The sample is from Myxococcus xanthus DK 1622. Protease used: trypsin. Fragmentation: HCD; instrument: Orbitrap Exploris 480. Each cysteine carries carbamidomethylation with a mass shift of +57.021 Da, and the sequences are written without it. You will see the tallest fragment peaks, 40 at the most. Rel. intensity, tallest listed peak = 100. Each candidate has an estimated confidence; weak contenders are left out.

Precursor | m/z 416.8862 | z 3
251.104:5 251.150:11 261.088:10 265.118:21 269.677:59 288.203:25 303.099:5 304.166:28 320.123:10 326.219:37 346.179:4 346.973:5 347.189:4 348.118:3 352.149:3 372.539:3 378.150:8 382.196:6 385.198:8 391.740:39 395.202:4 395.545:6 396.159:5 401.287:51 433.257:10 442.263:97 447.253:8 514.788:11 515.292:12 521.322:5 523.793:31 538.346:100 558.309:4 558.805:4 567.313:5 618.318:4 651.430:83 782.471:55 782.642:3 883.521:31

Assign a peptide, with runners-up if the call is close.
DSYTMLHLLR
Confidence: 99%

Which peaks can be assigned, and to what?
  251.10 SY internal
  251.15 LH internal
  265.12 YT internal
  269.68 y(4)^2
  288.20 y(2)
  326.22 y(5)^2
  346.18 TML internal
  348.12 b(3)-H2O
  352.15 SYT internal
  378.15 YTM-H2O internal
  391.74 y(6)^2
  396.16 YTM internal
  401.29 y(3)
  433.26 y(7)-H2O^2
  442.26 y(7)^2
  514.79 y(8)-H2O^2
  515.29 y(8)-H2O^2 iso1
  521.32 y(4)-NH3
  523.79 y(8)^2
  538.35 y(4)
  558.31 y(9)-H2O^2
  567.31 y(9)^2
  651.43 y(5)
  782.47 y(6)
  883.52 y(7)

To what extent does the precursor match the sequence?
Against the calculated m/z of 416.8850, the error is +2.8 ppm.

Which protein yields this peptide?
tRNA-cytidine(32) 2-sulfurtransferase (ttcA, Q1CZQ8), residues 44 to 53.

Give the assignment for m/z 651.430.
Peak at m/z 651.430, assigned y(5): the last 5 residues (LHLLR), charge 1+.

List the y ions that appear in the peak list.
y2, y3, y4, y5, y6, y7, y8 and y9.